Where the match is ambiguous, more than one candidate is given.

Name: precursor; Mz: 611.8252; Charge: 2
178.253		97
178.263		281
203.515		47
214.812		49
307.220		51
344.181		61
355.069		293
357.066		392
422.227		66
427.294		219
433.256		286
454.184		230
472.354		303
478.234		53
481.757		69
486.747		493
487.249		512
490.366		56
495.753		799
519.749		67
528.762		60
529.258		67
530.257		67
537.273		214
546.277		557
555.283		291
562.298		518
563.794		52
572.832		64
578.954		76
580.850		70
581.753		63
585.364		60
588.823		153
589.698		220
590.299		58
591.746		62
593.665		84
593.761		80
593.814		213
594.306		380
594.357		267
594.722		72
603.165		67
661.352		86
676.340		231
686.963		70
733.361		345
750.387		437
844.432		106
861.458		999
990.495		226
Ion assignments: y6 (661.352) | b3 +RYL (433.256) | b4 +E (562.298) | b5 +N (676.340) | b6 +G (733.361) | b7 +K (861.458) | b8 +E (990.495) | b8²⁺ (495.753) | b9²⁺ +T (546.277) | y3-H2O (344.181) | b7-NH3 (844.432) | b7-H2O²⁺ (422.227) | b8-H2O²⁺ (486.747) | b9-H2O²⁺ (537.273) | b8-H2O²⁺ iso1 (487.249)
Best candidate: RYLENGKETL
Confidence: high
Mods: none; Calculated monoisotopic mass: 1221.6354 Da; Intensity explained: 51%; Bond coverage: 7 of 9; Observed mass: 1221.636 Da; Residues the ladder does not order: R1-L3

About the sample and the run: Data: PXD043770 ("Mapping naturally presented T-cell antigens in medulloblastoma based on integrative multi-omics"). The sample was prepared from Homo sapiens. Take into account that no protease digestion was applied to these peptides. Spectra were acquired by CID fragmentation; the instrument was Orbitrap Fusion Lumos.